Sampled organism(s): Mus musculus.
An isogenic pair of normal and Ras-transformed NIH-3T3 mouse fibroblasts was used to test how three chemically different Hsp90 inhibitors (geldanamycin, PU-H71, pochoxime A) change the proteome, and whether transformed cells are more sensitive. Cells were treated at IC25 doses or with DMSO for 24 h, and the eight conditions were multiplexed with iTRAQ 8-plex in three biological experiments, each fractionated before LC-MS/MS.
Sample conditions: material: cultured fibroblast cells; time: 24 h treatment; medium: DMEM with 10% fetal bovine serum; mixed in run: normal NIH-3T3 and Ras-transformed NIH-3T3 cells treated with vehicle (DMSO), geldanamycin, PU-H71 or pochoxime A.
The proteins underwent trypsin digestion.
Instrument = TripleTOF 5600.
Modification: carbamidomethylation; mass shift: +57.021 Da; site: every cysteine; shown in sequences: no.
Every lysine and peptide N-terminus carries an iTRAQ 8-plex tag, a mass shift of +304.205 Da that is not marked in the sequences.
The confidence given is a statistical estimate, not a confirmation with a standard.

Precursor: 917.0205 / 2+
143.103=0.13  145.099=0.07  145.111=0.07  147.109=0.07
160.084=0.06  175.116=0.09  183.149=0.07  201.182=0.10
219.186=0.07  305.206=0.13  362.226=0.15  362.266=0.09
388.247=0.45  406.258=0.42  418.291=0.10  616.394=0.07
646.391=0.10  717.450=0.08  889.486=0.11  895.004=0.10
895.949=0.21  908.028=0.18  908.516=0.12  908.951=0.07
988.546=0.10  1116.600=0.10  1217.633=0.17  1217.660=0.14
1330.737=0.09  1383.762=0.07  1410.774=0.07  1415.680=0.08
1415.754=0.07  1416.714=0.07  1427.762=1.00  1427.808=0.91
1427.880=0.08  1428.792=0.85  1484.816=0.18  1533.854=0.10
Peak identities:
* 1427.762 = b11-NH3
* 1427.808 = y13
* 406.258 = b1
* 908.028 = parent-H2O 2+
* 1217.660 = y11
* 908.516 = parent-NH3 2+
* 889.486 = y8
* 988.546 = y9
* 646.391 = y6
* 1116.600 = y10
* 1330.737 = y12
* 175.116 = y1
* 717.450 = b4
* 1410.774 = y13-NH3
* 616.394 = b3
Sequence: TPITQVNEVTGTLR, very strong, 99%
Theoretical neutral mass: 1832.0310 Da; Bonds covered: 8 of 13; Protein: Large ribosomal subunit protein mL49 (Mrpl49, Q9CQ40); Position in protein: 135-148; Organism: Mus musculus; Stretches of unproven order: N7-E8, V9-L13